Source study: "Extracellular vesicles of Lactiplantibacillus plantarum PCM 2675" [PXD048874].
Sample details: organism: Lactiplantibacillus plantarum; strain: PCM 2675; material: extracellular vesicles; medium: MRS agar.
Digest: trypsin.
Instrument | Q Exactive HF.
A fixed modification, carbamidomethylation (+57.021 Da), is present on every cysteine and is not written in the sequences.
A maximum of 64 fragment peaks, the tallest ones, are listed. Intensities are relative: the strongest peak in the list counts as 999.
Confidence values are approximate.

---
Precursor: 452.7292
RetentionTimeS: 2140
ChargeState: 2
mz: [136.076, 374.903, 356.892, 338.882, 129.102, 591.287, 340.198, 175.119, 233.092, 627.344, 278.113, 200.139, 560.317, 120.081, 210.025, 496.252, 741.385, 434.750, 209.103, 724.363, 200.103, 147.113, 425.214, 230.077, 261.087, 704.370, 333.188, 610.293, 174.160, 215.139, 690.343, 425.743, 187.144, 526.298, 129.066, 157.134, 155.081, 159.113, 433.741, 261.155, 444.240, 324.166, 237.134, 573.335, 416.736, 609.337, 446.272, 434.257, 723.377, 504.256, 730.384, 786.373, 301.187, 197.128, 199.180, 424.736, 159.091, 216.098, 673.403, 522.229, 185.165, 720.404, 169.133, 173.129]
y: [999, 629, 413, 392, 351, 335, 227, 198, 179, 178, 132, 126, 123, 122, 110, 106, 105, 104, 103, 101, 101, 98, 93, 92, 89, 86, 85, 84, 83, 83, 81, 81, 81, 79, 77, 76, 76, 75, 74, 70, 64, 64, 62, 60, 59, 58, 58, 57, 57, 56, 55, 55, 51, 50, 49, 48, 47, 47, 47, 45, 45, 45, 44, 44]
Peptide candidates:
1) YNTSVHAL (prob. 0.98)
Mods: none
Calculated mass: 903.4450 Da
Intensity explained: 27%
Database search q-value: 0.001
Fragment annotation:
136.076,imm Y
261.087,b2-NH3
278.113,b2
324.166,int. SVH
340.198,y3
425.214,int. TSVH
526.298,y5
609.337,y6-H2O
627.344,y6
723.377,y7-H2O
724.363,y7-NH3
741.385,y7